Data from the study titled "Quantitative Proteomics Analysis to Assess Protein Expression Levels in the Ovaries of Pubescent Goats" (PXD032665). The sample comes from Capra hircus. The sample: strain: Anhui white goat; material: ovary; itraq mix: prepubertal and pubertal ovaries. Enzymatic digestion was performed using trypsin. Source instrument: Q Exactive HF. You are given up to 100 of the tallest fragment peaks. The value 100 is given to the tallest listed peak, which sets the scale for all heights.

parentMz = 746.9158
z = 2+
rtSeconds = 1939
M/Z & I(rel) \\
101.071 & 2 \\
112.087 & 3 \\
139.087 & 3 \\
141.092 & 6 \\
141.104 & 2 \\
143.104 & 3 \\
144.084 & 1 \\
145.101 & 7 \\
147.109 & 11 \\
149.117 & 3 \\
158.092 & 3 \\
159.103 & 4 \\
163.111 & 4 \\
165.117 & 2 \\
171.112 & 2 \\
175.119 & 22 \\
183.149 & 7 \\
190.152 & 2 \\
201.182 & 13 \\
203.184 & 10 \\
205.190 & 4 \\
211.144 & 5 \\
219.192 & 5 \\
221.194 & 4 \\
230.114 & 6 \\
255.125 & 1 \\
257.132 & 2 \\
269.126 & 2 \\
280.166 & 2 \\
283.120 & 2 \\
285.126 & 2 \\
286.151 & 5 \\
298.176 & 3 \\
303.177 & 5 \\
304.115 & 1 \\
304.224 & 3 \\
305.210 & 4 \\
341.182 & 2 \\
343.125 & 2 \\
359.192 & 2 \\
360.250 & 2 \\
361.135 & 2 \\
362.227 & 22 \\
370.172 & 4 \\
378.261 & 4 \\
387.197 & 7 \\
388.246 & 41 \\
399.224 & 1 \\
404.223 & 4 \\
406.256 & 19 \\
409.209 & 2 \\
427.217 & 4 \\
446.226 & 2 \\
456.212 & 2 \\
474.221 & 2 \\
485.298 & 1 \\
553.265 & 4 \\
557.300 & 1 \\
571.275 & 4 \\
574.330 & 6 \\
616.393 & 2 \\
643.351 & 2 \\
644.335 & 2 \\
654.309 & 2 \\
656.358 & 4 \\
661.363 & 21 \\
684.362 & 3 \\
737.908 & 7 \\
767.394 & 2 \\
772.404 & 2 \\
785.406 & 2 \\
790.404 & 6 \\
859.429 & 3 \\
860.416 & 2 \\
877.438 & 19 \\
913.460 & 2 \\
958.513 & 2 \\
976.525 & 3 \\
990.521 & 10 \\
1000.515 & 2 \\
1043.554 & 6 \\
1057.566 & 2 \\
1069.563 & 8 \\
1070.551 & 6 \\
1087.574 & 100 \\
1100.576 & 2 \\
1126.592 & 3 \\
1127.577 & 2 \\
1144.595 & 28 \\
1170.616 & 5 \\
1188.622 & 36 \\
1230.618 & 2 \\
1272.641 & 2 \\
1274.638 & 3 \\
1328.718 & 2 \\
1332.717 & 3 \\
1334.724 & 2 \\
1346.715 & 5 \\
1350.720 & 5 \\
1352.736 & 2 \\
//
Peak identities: y1 at 175.12, y2 at 303.18, y3 at 404.22, y5 at 574.33, y6 at 661.36, y7 at 790.40, y8 at 877.44, y9 at 990.52, y10 at 1087.57, b1 at 406.26, b3 at 616.39, b7 at 976.53, y1-NH3 at 158.09, y2-NH3 at 286.15, y3-NH3 at 387.20, y5-NH3 at 557.30, y6-H2O at 643.35, y6-NH3 at 644.34, y8-H2O at 859.43, y8-NH3 at 860.42, y10-H2O at 1069.56, y10-NH3 at 1070.55, b2-H2O at 485.30, b7-H2O at 958.51, a1 at 378.26, p-H2O++ at 737.91, internal-GI at 171.11, internal-PL-CO at 183.15, internal-PL at 211.14, internal-TQ at 230.11, internal-PLS-H2O at 280.17, internal-PLS at 298.18, internal-SES at 304.12, internal-SGIT at 359.19, internal-SESG at 361.14, internal-PLSE at 427.22, internal-PLSESG at 571.28, imm(Q) at 101.07, imm(R-NH3) at 112.09, cleaved tag at 305.21
Best match: [+304.2054]-TPLSESGITQR (confidence 99%)
Mods: an iTRAQ 8-plex tag on the N-terminus; Elemental formula: C56[13C]7H109N18[15N]O22; Monoisotopic mass: 1491.8200 Da; Mass error: -2.0 ppm; Matched intensity: 51%; Order not fixed by the main ion series: none